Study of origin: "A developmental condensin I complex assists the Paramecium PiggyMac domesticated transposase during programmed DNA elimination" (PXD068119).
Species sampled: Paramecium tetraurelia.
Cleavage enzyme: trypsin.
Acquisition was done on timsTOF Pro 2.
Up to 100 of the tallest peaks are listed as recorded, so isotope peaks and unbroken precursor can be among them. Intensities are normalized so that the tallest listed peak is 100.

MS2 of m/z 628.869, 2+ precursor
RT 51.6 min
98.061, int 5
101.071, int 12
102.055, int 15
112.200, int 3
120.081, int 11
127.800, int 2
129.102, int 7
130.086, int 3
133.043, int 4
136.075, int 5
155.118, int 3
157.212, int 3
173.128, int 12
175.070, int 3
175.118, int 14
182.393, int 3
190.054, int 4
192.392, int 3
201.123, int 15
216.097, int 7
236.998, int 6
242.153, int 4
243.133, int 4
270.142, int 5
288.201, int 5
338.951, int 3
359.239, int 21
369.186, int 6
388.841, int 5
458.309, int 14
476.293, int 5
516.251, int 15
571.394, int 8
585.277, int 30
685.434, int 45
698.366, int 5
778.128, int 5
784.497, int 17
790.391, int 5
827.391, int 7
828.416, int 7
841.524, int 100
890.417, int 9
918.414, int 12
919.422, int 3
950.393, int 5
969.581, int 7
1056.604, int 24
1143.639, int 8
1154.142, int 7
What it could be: {"LSSQGVNLVALR": "99%"}
PTMs: none
Elemental formula: C54H97N17O17
Theoretical neutral mass: 1255.7248 Da
Cleavages seen: 11 of 11
Protein: D-lactate dehydrogenase (GSPATT00008304001, A0CM08)
Protein's organism: Paramecium tetraurelia
Observed mass: 1255.723 Da
Stretches of unproven order: none
Matched peaks:
m/z 175.118: y1
m/z 288.201: y2
m/z 359.239: y3
m/z 458.309: y4
m/z 571.394: y5
m/z 685.434: y6
m/z 784.497: y7
m/z 841.524: y8
m/z 969.581: y9
m/z 1056.604: y10
m/z 1143.639: y11
m/z 201.123: b2
m/z 270.142: b3-H2O
m/z 173.128: a2
m/z 175.070: internal-SS
m/z 216.097: internal-SQ
m/z 101.071: immonium Q